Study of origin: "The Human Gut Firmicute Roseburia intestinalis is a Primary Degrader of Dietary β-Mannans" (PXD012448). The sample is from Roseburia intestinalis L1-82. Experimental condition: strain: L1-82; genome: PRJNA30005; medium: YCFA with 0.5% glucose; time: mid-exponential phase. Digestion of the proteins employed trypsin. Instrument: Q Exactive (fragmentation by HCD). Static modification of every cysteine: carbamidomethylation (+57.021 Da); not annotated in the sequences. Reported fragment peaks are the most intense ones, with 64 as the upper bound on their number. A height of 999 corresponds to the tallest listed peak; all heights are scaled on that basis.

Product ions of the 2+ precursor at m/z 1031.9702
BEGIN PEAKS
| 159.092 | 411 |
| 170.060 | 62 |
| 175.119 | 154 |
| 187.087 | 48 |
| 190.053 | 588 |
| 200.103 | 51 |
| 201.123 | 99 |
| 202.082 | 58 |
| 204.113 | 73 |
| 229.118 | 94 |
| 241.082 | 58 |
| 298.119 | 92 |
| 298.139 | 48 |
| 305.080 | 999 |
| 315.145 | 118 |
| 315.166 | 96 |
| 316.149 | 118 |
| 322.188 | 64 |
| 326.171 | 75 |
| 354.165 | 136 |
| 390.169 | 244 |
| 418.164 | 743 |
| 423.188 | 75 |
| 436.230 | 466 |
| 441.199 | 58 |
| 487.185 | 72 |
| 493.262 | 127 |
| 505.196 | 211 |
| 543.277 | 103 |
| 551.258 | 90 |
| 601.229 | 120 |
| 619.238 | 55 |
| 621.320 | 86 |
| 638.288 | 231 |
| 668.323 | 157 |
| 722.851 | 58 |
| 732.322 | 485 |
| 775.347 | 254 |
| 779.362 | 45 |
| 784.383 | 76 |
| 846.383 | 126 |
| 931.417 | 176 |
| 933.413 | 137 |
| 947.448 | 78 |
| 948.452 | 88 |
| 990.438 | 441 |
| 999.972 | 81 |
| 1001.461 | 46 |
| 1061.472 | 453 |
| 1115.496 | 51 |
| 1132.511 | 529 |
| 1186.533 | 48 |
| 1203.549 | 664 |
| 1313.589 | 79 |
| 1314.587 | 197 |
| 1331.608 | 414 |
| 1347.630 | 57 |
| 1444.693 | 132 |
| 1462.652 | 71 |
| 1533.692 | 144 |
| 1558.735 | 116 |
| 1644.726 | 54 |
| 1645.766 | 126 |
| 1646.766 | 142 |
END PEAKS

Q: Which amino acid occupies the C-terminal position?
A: Arginine, i.e. R.

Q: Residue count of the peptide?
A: 19 amino acid residues.

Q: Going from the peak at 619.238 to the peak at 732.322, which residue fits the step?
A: The step is 113.084; leucine or isoleucine (L/I) has residue mass 113.084 and matches it.

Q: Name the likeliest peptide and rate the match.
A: [Acetyl]-M[Oxidation]DLSNLQAAAGSAHSDNFR
Confidence: 99%

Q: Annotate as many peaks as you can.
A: b2 (305.080) | b3 (418.164) | y12 (1203.549) | b1 (190.053) | y11 (1132.511) | b6 (732.322) | y3 (436.230) | y10 (1061.472) | y9 (990.438) | y13 (1331.608) | y6 (775.347) | a3 (390.169) | y5 (638.288) | b4 (505.196) | y13-NH3 (1314.587) | b8 (931.417) | b6-CH4SO (668.323) | y1 (175.119) | y16 M+1 (1646.766) | y8 (933.413) | b3-CH4SO (354.165) | y14 (1444.693) | y16 (1645.766) | y7 (846.383) | b5-H2O (601.229) | DLS internal (316.149) | y15 (1558.735) | LS internal (201.123) | LSN internal (315.166) | DL internal (229.118) | y4 (551.258) | p-CH4SO²⁺ (999.972) | y13-H2O (1313.589) | b4-H2O (487.185) | y2 (322.188) | b4-CH4SO (441.199) | SN internal (202.082) | b2-CH4SO (241.082) | y14²⁺ (722.851) | b5 (619.238) | QA internal (200.103) | y12-NH3 (1186.533) | DLS-H2O internal (298.139)

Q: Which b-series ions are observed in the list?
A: b1, b2, b3, b4, b5, b6 and b8.

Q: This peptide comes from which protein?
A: Large ribosomal subunit protein uL15 (rplO, C7GCY5), residues 1 to 19.

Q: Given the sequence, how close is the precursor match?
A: By calculation the m/z is 1031.9660, which means an error of +4.1 ppm.